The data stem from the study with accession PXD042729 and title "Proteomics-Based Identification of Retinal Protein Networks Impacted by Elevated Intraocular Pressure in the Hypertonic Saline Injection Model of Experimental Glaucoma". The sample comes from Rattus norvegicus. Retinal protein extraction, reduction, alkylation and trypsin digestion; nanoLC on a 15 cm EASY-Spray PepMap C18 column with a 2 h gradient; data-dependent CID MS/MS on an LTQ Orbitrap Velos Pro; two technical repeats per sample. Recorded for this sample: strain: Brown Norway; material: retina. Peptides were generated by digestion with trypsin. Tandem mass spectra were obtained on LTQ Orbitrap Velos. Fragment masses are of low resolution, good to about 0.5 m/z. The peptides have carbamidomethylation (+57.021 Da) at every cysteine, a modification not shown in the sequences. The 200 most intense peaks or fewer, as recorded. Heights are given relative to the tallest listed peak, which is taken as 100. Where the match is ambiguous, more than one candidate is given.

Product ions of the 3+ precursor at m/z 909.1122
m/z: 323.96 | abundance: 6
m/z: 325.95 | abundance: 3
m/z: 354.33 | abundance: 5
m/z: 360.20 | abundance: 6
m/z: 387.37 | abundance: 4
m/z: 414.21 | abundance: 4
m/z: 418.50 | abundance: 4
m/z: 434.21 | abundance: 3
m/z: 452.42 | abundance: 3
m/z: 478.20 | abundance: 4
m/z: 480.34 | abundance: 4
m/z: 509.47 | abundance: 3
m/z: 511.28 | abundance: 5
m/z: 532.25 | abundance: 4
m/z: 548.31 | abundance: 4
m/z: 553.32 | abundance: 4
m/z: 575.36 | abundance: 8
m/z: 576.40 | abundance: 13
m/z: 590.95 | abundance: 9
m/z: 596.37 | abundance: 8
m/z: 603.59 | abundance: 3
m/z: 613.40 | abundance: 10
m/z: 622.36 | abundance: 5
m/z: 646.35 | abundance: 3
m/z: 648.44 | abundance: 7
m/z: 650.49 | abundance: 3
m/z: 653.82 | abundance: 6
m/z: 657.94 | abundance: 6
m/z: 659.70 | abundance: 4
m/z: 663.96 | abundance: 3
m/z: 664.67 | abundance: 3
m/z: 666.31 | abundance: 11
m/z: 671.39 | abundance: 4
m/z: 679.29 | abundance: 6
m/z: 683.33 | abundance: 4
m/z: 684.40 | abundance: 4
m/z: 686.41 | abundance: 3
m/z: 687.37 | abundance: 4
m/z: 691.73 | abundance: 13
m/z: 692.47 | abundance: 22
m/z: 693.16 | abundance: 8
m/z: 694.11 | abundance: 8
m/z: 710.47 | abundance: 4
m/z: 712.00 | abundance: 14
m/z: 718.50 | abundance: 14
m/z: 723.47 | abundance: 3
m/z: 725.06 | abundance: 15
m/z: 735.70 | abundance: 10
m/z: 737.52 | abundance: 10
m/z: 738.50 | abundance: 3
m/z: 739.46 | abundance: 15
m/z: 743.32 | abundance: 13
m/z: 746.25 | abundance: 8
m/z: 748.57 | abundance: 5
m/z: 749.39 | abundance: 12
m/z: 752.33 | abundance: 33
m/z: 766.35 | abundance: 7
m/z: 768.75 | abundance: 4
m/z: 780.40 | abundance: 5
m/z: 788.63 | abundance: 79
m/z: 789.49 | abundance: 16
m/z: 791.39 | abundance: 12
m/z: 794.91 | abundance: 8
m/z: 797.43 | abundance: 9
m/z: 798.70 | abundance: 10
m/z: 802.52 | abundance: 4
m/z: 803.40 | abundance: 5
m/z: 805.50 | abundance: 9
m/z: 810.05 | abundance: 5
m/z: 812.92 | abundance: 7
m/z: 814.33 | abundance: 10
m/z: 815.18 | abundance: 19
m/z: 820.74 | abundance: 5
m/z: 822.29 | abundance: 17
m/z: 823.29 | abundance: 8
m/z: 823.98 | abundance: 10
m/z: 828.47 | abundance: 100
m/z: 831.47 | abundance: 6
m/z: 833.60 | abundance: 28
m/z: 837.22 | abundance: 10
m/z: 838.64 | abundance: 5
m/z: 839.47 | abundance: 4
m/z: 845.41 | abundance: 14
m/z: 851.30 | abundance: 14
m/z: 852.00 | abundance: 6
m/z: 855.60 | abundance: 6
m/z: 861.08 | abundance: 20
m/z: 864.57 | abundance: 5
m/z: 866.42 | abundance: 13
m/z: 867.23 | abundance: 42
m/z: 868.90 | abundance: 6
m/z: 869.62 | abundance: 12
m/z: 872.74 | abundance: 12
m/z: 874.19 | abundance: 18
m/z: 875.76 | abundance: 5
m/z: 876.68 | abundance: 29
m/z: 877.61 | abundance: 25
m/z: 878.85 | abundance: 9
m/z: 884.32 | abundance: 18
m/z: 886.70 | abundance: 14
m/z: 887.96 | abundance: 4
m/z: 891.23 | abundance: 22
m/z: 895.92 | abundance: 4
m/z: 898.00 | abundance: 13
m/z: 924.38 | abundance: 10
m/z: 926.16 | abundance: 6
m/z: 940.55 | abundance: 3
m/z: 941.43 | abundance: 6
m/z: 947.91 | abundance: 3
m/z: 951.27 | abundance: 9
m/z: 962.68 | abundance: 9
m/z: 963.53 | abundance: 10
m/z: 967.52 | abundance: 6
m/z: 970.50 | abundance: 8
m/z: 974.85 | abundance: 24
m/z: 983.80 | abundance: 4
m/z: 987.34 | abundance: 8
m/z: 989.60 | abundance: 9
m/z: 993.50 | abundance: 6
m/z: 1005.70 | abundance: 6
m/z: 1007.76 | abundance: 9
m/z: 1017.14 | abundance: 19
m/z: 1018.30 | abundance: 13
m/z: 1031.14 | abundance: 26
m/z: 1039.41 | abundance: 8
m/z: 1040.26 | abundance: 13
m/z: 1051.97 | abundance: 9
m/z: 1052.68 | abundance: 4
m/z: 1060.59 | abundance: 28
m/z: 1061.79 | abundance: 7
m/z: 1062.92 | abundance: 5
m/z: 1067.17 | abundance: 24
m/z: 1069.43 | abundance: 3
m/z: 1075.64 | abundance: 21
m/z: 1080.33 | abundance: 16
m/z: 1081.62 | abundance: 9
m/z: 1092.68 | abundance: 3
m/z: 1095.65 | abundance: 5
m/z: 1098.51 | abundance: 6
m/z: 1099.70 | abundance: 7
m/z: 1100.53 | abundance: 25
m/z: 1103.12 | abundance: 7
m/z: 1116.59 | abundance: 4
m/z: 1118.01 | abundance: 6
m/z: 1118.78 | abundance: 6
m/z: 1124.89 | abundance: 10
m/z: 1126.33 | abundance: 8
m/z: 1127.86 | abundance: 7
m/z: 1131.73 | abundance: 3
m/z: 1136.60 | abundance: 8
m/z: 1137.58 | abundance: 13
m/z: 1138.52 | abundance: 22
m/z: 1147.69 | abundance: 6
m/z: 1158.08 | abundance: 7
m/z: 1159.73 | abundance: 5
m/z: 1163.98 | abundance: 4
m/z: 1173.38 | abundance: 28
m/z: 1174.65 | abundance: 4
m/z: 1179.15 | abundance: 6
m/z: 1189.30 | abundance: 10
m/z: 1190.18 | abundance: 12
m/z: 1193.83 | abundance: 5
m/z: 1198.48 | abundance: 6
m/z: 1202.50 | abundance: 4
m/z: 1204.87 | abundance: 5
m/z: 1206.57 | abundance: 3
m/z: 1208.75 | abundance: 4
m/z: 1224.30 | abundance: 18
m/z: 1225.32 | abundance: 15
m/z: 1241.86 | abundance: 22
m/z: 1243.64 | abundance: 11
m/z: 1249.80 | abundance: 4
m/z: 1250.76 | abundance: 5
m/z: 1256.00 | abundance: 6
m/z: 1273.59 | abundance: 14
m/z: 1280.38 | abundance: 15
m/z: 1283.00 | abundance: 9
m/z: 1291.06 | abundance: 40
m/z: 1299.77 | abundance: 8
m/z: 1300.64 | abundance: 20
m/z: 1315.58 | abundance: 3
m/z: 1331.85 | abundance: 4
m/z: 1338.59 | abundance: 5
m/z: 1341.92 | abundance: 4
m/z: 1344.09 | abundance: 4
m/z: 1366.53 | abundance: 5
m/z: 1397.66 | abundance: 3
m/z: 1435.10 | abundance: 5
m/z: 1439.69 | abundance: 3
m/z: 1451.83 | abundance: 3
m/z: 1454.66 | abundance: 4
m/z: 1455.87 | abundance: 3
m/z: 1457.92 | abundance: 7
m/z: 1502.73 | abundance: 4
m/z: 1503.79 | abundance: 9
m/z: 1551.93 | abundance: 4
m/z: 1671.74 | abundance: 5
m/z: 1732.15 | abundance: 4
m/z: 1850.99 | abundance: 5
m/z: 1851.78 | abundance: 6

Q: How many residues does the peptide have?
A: Number of residues: 24.

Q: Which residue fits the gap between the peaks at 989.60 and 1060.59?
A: The two peaks differ by 70.99; this matches alanine (A), residue mass 71.04.

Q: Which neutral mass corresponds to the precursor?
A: 2724.315 Da; that is (m/z − 1.00728) times 3.

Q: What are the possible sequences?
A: KDHADVSNQLYACYAIGKDVQAMK
Assignment confidence: 99%

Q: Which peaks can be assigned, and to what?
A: y22+++ 828.47, b8 867.23, b13++ 752.33, y21++ 1173.38, b14++ 833.60, y10 1060.59, y22++ 1241.86, y12++ 692.47, b19++ 1075.64, y19++ 1080.33, y20++ 1137.58, y5 576.40, y15++ or y23+++ 866.42, a11 1243.64, b6 666.31, b21++ 1189.30, b20++ 1124.89, y9 989.60, y17++ 987.34, y13 1454.66, b13 1502.73

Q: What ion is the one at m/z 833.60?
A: The ion observed at m/z 833.60 is b14++. It represents the first 14 residues (KDHADVSNQLYACY), charge 2+.

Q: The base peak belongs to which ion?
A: At m/z 828.47: y22+++, corresponding to the last 22 residues (HADVSNQLYACYAIGKDVQAMK), charge 3+.

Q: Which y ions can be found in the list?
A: y5, y9, y10, y12, y13, y17, y19, y20, y21 and y22.